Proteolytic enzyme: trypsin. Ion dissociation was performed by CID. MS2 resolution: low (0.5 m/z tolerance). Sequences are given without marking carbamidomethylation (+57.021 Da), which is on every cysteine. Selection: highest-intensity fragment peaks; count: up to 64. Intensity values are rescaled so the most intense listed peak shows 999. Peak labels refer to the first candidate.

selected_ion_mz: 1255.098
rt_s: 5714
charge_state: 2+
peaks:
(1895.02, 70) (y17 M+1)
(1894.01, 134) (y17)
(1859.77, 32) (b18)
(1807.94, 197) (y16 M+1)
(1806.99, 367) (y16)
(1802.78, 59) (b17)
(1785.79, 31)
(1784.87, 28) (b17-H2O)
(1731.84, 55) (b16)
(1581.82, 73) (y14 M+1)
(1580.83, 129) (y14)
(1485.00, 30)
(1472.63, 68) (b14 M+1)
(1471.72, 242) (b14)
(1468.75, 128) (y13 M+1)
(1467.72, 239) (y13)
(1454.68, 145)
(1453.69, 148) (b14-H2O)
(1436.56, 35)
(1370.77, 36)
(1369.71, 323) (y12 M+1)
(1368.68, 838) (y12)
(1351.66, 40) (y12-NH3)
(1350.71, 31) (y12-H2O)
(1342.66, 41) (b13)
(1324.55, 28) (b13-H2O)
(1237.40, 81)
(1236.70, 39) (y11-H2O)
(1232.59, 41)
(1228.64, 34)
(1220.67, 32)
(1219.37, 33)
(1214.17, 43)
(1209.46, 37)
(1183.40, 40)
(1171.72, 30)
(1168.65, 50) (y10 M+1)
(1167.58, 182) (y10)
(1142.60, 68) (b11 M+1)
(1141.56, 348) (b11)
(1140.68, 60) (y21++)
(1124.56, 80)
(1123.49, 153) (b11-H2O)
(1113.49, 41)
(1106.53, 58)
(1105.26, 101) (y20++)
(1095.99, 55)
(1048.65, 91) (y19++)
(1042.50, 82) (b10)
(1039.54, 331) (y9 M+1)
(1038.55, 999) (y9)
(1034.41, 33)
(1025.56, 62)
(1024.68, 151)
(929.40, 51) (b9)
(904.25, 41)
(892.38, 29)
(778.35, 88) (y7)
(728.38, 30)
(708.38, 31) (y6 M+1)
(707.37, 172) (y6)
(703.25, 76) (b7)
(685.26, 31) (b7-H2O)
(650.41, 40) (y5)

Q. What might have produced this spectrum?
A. NDALSDSPELVNSEPYAGGWIFK (near certain, 99%)

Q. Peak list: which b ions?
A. b7, b9, b10, b11, b13, b14, b16, b17 and b18.

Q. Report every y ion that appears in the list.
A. y5, y6, y7, y9, y10, y12, y13, y14, y16, y17, y19, y20 and y21.